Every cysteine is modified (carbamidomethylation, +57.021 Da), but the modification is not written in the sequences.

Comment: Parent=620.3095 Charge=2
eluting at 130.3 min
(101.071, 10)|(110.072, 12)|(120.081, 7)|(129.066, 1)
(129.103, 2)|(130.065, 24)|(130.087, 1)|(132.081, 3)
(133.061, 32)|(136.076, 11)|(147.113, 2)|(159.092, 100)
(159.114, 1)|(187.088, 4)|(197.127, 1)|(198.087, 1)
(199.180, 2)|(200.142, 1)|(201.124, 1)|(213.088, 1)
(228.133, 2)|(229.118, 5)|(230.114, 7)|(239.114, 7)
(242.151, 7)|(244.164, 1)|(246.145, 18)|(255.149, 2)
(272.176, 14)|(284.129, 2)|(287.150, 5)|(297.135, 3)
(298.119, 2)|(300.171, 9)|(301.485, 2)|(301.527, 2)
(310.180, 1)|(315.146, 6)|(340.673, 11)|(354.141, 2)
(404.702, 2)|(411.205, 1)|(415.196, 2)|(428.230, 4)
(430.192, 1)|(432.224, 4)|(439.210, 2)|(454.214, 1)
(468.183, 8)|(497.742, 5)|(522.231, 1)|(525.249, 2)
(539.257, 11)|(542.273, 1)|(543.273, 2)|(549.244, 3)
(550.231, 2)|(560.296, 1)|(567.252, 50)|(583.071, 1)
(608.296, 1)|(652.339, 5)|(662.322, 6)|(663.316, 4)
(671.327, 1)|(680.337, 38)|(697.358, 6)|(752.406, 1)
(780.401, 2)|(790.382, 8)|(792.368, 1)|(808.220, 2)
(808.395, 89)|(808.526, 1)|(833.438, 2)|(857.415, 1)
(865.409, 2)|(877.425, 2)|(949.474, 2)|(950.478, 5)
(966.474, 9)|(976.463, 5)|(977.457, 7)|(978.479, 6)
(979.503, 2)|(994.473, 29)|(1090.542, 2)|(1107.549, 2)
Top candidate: HTDNVIQWLN
Confidence: 99%
PTMs: none; Formula: C55H82N16O17; Calculated mass: 1238.6044 Da; Intensity explained: 80%; Cleavages seen: 8 of 9
What each peak is:
mz,ion
159.092,immonium W
808.395,b7
567.252,b5
680.337,b6
133.061,y1
994.473,b8
246.145,y2
272.176,int(WL-CO)
110.072,immonium H
340.673,b6^2
539.257,a5
101.071,immonium Q
300.171,int(WL)
966.474,a8
790.382,b7-H2O
468.183,b4
977.457,b8-NH3
242.151,int(IQ)
239.114,b2
662.322,b6-H2O
315.146,int(QW)
976.463,b8-H2O
497.742,b8^2
229.118,y2-NH3
287.150,int(QW-CO)
652.339,a6
428.230,int(IQW)
663.316,b6-NH3
432.224,y3
549.244,b5-H2O
1107.549,b9
780.401,a7
415.196,y3-NH3
284.129,b5^2
354.141,b3
404.702,b7^2
550.231,b5-NH3
1090.542,b9-NH3
228.133,y2-H2O
430.192,int(TDNV)
542.273,y4-H2O

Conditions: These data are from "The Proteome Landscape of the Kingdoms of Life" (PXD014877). Sample details: organism: Gallus gallus; fraction: high-pH fraction 7. Enzyme used for proteolysis: trypsin. Measured on Q Exactive (HCD).